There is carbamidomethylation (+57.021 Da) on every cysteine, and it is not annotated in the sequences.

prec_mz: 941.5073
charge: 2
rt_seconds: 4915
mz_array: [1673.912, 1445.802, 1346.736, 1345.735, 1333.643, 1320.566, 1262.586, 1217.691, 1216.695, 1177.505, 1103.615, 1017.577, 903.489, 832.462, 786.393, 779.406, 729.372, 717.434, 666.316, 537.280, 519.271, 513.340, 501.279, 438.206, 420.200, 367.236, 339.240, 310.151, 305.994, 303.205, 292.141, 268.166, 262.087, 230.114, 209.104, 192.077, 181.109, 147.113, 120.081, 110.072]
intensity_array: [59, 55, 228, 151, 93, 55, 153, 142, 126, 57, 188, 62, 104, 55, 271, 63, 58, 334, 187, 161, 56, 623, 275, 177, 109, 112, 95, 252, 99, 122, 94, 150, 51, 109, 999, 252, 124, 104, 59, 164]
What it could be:
1) AHTQVEISLADGFPLGVK	high
Modified residues: none | Formula: C85H136N22O26 | Intensity explained: 76% | Cleavages seen: 12 of 17 | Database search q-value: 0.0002
Peaks accounted for: y1 147.113, y3 303.205, y5 513.340, y7 717.434, y8 832.462, y9 903.489, y11 1103.615, y12 1216.695, y13 1345.735, y16 1673.912, b2 209.104, b3 310.151, b4 438.206, b5 537.280, b6 666.316, b7 779.406, b3-18 292.141, b4-18 420.200, b5-18 519.271, a2 181.109, internal TQ 230.114, internal PLG 268.166, internal PLGV 367.236, immonium H 110.072, immonium F 120.081, y12 isotope 1217.691, y13 isotope 1346.736

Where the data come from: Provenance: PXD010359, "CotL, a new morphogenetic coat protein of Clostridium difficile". Source species: Clostridioides difficile 630. Conditions of this sample: strain: 630; material: spores; extract: total spore proteins, urea 8 M. Proteins were subjected to digestion with trypsin. Instrument: Q Exactive HF; fragmentation: HCD.